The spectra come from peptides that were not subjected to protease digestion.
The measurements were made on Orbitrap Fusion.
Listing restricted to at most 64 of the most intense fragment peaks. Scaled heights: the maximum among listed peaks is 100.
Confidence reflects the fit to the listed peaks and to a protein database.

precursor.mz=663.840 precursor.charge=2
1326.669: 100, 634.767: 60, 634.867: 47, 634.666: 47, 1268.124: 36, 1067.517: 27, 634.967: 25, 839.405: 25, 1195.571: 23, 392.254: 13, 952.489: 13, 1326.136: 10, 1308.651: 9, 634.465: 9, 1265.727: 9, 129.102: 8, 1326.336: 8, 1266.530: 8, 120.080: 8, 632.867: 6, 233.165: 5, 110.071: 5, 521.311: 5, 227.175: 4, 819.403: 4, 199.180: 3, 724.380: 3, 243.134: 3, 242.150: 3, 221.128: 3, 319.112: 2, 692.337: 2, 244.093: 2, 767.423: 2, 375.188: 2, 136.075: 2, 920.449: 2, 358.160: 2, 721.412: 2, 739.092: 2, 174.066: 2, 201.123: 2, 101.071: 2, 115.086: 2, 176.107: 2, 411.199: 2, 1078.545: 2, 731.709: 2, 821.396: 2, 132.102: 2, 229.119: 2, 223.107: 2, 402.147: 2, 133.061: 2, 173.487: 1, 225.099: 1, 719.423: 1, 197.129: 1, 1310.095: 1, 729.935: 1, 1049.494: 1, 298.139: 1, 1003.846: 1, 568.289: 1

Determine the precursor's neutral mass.
Take the m/z, subtract 1.00728, multiply what remains by 2, and you get 1325.665 Da.

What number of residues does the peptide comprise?
A total of 11 residues.

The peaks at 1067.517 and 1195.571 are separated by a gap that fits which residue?
A residue mass of 128.059, that of glutamine (Q), matches the observed gap of 128.054.

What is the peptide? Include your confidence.
1. FTYRGVDLDQL (confidence 99%)

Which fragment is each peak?
132.10: y1, 375.19: y3, 1078.55: y9, 568.29: b4, 724.38: b6, 839.41: b7, 952.49: b8, 1067.52: b9, 1195.57: b10, 242.15: y2-18, 243.13: y2-17, 358.16: y3-17, 821.40: b7-18, 411.20: b7-18^2, 221.13: a2, 1326.67: precursor, 101.07: imm(Q), 120.08: imm(F), 136.08: imm(Y)

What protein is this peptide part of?
Small ribosomal subunit protein uS19 (RPS15, P62841), residues 15 to 25.

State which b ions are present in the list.
b4, b6, b7, b8, b9 and b10.

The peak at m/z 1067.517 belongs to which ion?
mz=1067.517; ion=b9; description=the first 9 residues (FTYRGVDLD), charge 1+

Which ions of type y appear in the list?
y1, y3 and y9.